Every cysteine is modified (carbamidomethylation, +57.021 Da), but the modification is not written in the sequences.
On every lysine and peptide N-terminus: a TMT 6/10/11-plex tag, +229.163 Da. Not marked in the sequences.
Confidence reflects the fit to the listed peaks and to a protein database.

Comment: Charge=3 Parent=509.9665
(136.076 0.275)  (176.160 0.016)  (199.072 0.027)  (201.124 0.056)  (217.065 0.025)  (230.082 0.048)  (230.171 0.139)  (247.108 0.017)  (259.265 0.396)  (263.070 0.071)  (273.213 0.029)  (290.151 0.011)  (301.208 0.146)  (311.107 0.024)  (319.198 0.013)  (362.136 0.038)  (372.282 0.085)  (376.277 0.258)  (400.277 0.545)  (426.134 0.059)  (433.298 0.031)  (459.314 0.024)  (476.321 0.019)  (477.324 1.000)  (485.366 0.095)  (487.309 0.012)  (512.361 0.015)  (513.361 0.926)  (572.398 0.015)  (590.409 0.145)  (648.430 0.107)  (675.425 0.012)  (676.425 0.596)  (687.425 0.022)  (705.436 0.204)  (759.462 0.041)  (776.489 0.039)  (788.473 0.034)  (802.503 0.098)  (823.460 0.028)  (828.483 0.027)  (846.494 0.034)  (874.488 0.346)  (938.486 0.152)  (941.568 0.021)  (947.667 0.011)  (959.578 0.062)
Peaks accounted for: y1 at 376.277 | y2 at 477.324 | y3 at 590.409 | y4 at 705.436 | b1 at 301.208 | b2 at 400.277 | b3 at 513.361 | b4 at 676.425 | b5 at 823.460 | b6 at 938.486 | y2-H2O at 459.314 | y3-H2O at 572.398 | y4-H2O at 687.425 | y5-CH4SO at 788.473 | b5-CH4SO at 759.462 | b6-CH4SO at 874.488 | a1 at 273.213 | a2 at 372.282 | a3 at 485.366 | a4 at 648.430 | M[Oxidation]D internal at 263.070 | YM[Oxidation] internal at 311.107 | YM[Oxidation]D internal at 426.134 | immonium Y at 136.076 | cleaved tag at 230.171
Interpretation: AVIYM[Oxidation]DITK
ID confidence: 99%
Close rivals: none close
Modifications: oxidation on M5; Precursor error: -0.5 ppm; Explained intensity: 84%; Bonds covered: 8 of 8; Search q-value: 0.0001; Source protein: Sporulation protein YpeB (ypeB, P38490); Organism: Bacillus subtilis; Order not shown by the fragments: none

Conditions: Organism of origin: Bacillus subtilis PY79. Recorded for this sample: strain: PY79; material: mature spores; extract: high pH reversed-phase peptide fraction; fraction: 5. Proteolysis was carried out with trypsin. Instrument of acquisition: Orbitrap Fusion.